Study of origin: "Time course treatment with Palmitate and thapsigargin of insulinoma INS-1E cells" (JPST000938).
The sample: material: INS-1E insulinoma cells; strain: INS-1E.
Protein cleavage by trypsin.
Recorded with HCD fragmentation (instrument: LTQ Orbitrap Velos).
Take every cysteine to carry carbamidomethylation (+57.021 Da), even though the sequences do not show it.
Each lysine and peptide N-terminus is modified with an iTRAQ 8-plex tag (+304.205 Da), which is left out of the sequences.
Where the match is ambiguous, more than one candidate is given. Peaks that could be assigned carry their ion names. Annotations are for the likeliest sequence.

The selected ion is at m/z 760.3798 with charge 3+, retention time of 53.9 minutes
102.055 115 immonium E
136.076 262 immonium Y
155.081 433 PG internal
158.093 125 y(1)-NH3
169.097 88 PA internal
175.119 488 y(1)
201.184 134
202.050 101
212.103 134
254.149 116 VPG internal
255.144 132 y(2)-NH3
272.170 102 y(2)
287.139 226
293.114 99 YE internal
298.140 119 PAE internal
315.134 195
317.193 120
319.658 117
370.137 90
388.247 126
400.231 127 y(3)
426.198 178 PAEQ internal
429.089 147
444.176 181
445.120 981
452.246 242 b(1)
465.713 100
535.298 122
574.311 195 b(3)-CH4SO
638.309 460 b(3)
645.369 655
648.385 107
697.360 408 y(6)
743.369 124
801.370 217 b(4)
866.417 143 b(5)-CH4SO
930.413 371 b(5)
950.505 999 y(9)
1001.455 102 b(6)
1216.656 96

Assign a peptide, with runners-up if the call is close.
M[Oxidation]ADYEAASAVPGVPAEQPR
Estimated probability: 0.99
Other candidates: nothing close

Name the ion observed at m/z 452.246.
Peak m/z 452.246 -> b(1): the first residue (M), charge 1+.

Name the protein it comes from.
Mitochondrial import inner membrane translocase subunit Tim10 B (Timm10b, Q9R1B1, Rattus norvegicus), residues 76 to 94.